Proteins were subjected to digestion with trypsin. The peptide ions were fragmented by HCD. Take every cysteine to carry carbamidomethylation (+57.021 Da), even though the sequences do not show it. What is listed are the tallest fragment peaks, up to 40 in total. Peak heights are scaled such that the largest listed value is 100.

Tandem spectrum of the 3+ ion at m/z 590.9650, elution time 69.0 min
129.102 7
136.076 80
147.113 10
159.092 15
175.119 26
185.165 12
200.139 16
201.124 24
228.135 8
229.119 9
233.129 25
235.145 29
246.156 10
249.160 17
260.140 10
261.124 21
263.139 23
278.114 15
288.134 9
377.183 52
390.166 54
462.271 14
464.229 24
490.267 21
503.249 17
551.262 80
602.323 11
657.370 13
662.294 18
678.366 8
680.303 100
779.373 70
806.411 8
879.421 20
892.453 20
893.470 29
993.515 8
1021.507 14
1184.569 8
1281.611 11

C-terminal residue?
Arginine (R).

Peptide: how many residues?
The peptide is 15 residues long.

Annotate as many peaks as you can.
y1+ at 175.119, y2+ at 246.156, y4+ at 464.229, y5+ at 551.262, y6+ at 680.303, y7+ at 779.373, y8+ at 892.453, y9+ at 1021.507, y10+ at 1184.569, y11+ at 1281.611, b2+ at 263.139, b3+ at 377.183, b4+ at 490.267, b7+ at 879.421, y6-H2O+ at 662.294, a2+ at 235.145, a4+ at 462.271, int NI-CO at 200.139, int VE-CO at 201.124, int NI at 228.135, int VE at 229.119, int PY-CO at 233.129, int PY at 261.124, int YN at 278.114, int PYE at 390.166, int IPYE at 503.249, int PYEIV at 602.323, imm Y at 136.076

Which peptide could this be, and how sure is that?
VYNIPYEIVESSMAR
ID confidence: confident

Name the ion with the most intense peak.
Peak m/z 680.303 -> y6+: the last 6 residues (ESSMAR), charge 1+.

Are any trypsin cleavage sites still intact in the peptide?
None present.